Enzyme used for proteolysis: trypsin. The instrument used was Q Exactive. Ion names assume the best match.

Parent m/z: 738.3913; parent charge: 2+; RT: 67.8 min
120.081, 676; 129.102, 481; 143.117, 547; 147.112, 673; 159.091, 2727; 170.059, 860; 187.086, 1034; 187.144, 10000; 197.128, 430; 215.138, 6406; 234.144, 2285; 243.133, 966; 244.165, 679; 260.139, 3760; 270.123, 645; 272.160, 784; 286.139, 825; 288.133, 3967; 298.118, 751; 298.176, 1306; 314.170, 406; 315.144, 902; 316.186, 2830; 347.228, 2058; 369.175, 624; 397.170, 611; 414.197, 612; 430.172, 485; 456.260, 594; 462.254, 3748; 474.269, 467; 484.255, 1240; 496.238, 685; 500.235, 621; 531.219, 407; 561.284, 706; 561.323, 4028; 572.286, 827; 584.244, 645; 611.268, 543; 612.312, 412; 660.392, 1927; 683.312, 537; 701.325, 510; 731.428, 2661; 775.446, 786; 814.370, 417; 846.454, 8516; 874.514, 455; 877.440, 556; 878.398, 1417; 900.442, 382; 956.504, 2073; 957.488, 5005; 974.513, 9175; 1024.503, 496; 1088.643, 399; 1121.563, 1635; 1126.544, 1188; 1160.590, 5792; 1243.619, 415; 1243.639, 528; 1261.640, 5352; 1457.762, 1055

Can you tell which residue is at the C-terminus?
The residue is lysine (K).

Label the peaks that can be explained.
mz,ion
147.11,y1
234.14,y2
347.23,y3
462.25,y4
561.32,y5
660.39,y6
731.43,y7
846.45,y8
974.51,y9
1160.59,y10
1261.64,y11
215.14,b2
316.19,b3
129.10,y1-H2O
956.50,y9-H2O
957.49,y9-NH3
572.29,y10-NH3 2+
1243.64,y11-H2O
197.13,b2-H2O
298.18,b3-H2O
484.26,b4-H2O
612.31,b5-H2O
187.14,a2
260.14,internal TW-CO
270.12,internal TW-H2O
286.14,internal DAV
288.13,internal TW
314.17,internal VVD
315.14,internal WQ
414.20,internal QDAV
430.17,internal WQD
531.22,internal TWQD
159.09,W immonium

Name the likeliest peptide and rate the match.
1. TLTWQDAVVDLSK - 0.99

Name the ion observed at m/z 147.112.
m/z 147.112: y1, the last residue (K), charge 1+.

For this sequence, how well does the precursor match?
Theory gives m/z 738.3907; the error is then +0.9 ppm.

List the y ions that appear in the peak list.
y1, y2, y3, y4, y5, y6, y7, y8, y9, y10 and y11.

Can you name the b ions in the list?
b2 and b3.